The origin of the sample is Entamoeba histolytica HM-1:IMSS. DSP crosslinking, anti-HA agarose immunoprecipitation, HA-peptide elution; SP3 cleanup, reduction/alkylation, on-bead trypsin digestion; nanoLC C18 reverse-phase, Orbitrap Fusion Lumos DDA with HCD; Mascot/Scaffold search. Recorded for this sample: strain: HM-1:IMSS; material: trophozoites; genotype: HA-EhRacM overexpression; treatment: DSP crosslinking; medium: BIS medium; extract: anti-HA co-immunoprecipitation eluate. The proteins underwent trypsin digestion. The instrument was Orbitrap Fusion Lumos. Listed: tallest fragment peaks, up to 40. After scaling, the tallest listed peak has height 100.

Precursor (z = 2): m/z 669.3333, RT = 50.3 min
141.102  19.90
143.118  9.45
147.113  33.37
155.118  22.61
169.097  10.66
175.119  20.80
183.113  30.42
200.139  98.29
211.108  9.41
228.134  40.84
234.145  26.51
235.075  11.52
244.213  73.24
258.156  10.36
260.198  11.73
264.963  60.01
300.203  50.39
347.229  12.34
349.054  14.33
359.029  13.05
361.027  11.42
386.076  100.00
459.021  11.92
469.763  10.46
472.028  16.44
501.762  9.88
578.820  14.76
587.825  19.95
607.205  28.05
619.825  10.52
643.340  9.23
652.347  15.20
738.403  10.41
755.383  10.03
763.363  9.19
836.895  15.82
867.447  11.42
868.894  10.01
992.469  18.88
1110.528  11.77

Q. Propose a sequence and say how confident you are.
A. LNDQEDYLISK (0.99)

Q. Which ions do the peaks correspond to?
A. 147.113 y1; 200.139 a2; 211.108 b2-NH3; 228.134 b2; 234.145 y2; 347.229 y3; 738.403 y6; 867.447 y7; 1110.528 y9

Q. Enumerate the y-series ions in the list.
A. y1, y2, y3, y6, y7 and y9.

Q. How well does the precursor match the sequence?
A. We calculate m/z 669.3328, so the error is +0.7 ppm.